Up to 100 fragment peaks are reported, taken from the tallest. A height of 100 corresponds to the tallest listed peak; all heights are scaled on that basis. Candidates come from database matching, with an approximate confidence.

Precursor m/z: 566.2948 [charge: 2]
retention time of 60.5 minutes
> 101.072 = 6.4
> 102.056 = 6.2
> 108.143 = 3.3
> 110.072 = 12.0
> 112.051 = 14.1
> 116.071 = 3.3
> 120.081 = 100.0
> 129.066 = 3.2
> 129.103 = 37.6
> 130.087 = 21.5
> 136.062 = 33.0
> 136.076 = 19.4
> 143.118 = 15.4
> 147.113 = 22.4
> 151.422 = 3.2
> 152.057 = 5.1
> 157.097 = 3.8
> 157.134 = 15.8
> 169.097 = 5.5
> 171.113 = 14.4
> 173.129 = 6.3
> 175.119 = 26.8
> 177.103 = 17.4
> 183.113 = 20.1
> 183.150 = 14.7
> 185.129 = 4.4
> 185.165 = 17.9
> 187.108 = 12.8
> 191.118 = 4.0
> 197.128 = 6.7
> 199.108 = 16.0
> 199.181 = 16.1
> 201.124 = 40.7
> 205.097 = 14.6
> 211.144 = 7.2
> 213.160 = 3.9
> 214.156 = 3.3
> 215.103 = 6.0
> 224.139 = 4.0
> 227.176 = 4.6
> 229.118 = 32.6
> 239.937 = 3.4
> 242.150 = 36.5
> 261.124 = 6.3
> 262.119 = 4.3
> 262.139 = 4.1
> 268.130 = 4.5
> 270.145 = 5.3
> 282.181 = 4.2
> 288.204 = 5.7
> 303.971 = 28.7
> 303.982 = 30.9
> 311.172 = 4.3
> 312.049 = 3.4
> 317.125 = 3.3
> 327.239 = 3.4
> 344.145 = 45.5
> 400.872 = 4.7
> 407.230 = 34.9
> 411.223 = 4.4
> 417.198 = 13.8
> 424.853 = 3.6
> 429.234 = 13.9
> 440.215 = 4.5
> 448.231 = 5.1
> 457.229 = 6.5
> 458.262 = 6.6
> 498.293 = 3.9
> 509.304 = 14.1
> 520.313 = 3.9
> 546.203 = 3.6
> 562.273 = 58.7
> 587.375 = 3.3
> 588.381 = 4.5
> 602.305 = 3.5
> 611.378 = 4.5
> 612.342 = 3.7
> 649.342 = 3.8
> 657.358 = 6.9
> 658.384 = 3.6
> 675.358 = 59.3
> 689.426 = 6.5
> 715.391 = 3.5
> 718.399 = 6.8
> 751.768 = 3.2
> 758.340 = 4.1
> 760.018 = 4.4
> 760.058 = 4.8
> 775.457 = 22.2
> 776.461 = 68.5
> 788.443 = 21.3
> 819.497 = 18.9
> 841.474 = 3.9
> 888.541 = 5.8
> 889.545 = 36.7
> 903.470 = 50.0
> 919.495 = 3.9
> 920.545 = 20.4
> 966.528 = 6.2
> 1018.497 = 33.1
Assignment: LDDLINW[Oxidation]AR [75%]
Assignments: 175.119 [y1], 448.231 [y3], 562.273 [y4], 675.358 [y5], 788.443 [y6], 903.470 [y7], 1018.497 [y8], 229.118 [b2], 344.145 [b3], 457.229 [b4], 201.124 [a2], 429.234 [a4]

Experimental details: organism=Mus musculus. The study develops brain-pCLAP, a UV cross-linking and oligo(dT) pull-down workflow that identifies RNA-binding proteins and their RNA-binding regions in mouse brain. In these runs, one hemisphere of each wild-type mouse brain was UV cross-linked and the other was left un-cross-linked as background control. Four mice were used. Recorded for this sample: material: brain hemisphere dissociated cells; genotype: wild type (R6/2 littermate); treatment: UV cross-linked (254 nm); extract: oligo(dT) pull-down of RNA-bound peptides; method: Q Exactive HF, C18 nanoLC, DDA. Digestion was done with trypsin. Fragmentation was carried out by HCD.